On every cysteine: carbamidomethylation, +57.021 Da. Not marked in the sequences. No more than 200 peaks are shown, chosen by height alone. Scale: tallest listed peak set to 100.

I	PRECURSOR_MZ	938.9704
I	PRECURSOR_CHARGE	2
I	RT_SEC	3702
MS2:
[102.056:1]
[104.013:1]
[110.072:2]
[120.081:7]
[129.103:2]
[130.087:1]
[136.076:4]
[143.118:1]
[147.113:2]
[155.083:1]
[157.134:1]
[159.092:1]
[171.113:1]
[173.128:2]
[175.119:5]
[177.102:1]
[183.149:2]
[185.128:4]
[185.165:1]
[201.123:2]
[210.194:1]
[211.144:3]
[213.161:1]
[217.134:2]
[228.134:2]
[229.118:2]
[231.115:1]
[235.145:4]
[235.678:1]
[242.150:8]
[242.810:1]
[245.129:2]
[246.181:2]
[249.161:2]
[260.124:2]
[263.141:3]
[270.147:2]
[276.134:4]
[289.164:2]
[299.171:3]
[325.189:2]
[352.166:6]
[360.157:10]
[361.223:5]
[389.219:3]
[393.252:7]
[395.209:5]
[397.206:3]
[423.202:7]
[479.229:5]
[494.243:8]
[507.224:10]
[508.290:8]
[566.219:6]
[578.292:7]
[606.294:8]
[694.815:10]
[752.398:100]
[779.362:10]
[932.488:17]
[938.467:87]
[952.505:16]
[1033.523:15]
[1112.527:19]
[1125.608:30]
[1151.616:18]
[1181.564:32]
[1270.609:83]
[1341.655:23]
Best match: IAGFFASACSLPFDFVK
Posterior probability: 99%
Alternative assignments: none
Modified residues: only the fixed ones | Theoretical neutral mass: 1875.9229 Da | Matched intensity: 49% | Backbone bonds with an ion: 10 of 16 | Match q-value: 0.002 | Protein: Uncharacterized protein (PPAR00522_LOCUS8147, A0A6U0UXS4) | Residues: 214-230 | Precursor neutral mass: 1875.926 Da
What each peak is:
* 147.11 = y1+
* 246.18 = y2+
* 393.25 = y3+
* 752.40 = y6+
* 952.51 = y8+
* 1270.61 = y11+
* 1341.66 = y12+
* 185.13 = b2+
* 242.15 = b3+
* 389.22 = b4+
* 129.10 = y1-H2O+
* 130.09 = y1-NH3+
* 157.13 = a2+
* 361.22 = a4+
* 173.13 = internal SL-CO
* 183.15 = internal LP-CO
* 201.12 = internal SL
* 211.14 = internal LP
* 217.13 = internal PF-CO
* 245.13 = internal PF
* 276.13 = internal AGF
* 352.17 = internal GFF
* 360.16 = internal PFD
* 423.20 = internal AGFF
* 507.22 = internal PFDF
* 606.29 = internal PFDFV
* 120.08 = imm(F)

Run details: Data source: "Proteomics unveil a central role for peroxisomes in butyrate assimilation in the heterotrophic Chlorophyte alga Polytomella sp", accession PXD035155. The sample derives from Polytomella sp. SAG 198.80. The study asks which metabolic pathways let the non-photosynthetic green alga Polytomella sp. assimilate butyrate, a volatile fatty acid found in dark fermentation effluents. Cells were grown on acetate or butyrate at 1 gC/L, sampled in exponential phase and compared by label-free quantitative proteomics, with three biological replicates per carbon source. Sample details: strain: SAG 198.80; material: cells; medium: HBP medium with butyrate (1 gC/L); time: exponential growth phase. The protein sample was treated with trypsin for digestion. Data acquired on Q Exactive HF.